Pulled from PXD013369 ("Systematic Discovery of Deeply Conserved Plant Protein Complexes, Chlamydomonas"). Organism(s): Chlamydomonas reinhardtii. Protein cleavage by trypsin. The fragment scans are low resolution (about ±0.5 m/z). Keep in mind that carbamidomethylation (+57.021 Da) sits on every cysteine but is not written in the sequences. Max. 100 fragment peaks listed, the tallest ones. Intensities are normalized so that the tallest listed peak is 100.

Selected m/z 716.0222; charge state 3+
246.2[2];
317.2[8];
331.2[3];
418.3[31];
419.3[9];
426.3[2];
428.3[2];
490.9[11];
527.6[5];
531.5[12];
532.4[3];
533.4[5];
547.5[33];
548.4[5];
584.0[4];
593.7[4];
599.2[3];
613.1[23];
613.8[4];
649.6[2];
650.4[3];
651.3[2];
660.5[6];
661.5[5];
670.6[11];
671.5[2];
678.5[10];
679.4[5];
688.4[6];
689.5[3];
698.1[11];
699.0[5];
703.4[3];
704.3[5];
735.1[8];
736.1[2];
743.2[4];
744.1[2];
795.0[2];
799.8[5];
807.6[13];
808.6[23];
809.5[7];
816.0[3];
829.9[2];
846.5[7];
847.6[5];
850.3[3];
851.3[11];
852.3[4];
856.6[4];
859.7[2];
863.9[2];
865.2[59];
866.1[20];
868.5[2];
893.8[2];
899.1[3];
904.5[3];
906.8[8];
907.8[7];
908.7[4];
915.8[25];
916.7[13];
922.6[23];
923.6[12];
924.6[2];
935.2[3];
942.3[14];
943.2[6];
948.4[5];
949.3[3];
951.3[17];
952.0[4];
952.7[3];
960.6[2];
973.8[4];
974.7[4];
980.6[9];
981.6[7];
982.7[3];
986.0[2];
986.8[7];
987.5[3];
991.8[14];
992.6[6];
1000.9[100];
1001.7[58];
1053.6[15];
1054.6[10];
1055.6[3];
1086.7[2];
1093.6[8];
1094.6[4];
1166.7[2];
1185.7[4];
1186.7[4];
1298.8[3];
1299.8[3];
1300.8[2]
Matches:
1) VRGDPYYELMDEFLTAVK (99%)
Modifications: none; Chemical formula: C98H148N22O30S; Precursor mass error: -0.2 ppm; Share of listed intensity explained: 61%; Backbone bonds with an ion: 12 of 17; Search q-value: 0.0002; Protein: Uncharacterized protein (CHLRE_06g251400v5, A8HYN3); Position in protein: 273-290; Observed mass: 2145.045 Da; Order not fixed by the main ion series: V1-D4, P5-Y6, Y7-E8
Assigned peaks: {"y2": 246.2, "y3": 317.2, "y4": 418.3, "y5": 531.5, "y6": 678.5, "y7": 807.6, "y8": 922.6, "y9": 1053.6, "y10": 1166.7, "y10^2": 584.0, "b4": 428.3, "b6": 688.4, "b8": 980.6, "b8^2": 490.9, "b9": 1093.6, "b9^2": 547.5, "b10^2": 613.1, "b11^2": 670.6, "b12^2": 735.1, "b13^2": 808.6, "b14^2": 865.2, "b15^2": 915.8, "b16^2": 951.3, "b17^2": 1000.9, "b16-H2O^2": 942.3, "b17-H2O^2": 991.8, "y4 iso1": 419.3, "y5 iso1": 532.4, "y6 iso1": 679.4, "b6 iso1": 689.5, "y8 iso1": 923.6, "b8 iso1": 981.6, "y9 iso1": 1054.6, "b9 iso1": 1094.6}